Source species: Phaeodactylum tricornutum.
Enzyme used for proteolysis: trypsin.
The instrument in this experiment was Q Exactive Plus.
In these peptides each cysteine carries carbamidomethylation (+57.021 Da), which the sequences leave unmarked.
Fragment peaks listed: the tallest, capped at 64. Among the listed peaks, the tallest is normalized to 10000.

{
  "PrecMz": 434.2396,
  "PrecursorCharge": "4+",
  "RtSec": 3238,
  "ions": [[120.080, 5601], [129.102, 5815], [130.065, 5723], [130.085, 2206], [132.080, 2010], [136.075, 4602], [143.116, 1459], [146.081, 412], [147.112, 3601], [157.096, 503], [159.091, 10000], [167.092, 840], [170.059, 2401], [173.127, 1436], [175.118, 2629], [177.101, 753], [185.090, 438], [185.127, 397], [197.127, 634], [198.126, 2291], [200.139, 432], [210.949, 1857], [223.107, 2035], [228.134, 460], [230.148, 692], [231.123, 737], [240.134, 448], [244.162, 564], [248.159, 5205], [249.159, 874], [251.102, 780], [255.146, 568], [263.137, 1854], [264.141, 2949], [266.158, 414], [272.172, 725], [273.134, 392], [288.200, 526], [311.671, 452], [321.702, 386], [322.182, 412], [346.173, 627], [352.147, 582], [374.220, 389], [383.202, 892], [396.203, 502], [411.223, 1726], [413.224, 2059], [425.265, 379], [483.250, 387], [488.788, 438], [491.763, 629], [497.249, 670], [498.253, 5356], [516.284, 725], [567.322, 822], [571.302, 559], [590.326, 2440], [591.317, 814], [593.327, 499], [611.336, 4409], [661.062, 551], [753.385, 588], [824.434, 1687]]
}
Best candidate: KHFPSLNWLISYTK - secure, 99%
Modifications: none
Elemental formula: C84H124N20O20
Theoretical neutral mass: 1732.9301 Da
Mass error: -0.5 ppm
Share of listed intensity explained: 58%
Protein: H(+)-transporting two-sector ATPase (PTTT1_LOCUS9686, A0A8J9X105)
Residues: 335-348
Observed mass: 1732.929 Da
Residues whose order the peaks leave open: K1-H2, P4-N7, W8-L9
Peaks accounted for: 120.080 Imm-F, 129.102 y1-H2O, 130.085 y1-NH3, 136.075 Imm-Y, 147.112 y1, 157.096 int(PS-CO), 159.091 Imm-W, 185.090 int(PS), 200.139 int(LN-CO), 223.107 int(SY-CO), 228.134 int(LN), 230.148 y2-H2O, 248.159 y2, 251.102 int(SY), 266.158 b2, 352.147 int(SYT), 396.203 b3-NH3, 411.223 y3, 413.224 b3, 497.249 b8-NH3++, 498.253 y4, 593.327 y5-H2O, 611.336 y5, 824.434 b7